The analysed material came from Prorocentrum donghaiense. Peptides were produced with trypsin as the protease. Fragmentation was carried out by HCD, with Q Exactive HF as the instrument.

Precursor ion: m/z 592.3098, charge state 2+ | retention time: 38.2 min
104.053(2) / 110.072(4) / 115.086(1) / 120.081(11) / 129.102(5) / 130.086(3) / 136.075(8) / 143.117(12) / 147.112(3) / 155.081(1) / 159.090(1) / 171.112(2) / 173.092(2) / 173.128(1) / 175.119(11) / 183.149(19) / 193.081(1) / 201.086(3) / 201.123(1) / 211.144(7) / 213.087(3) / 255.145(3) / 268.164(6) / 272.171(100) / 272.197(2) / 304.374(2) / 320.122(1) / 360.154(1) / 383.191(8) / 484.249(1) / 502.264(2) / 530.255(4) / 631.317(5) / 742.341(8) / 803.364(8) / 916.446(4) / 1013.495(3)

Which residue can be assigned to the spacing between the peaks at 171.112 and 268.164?
The gap amounts to 97.052; the matching residue is proline (P) at residue mass 97.053.

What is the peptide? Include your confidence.
GLPLGDFPDPR [very strong]

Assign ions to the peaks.
175.119 is y1; 272.171 is y2; 484.249 is y4; 631.317 is y5; 803.364 is y7; 916.446 is y8; 1013.495 is y9; 171.112 is b2; 268.164 is b3; 255.145 is y2-NH3; 143.117 is a2; 183.149 is int. LP-CO; 211.144 is int. LP; 213.087 is int. PD; 320.122 is int. GDF; 360.154 is int. DFP; 383.191 is int. PLGD; 530.255 is int. PLGDF; 120.081 is immonium F

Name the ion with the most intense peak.
The ion observed at m/z 272.171 is y2. It represents the last 2 residues (PR), charge 1+.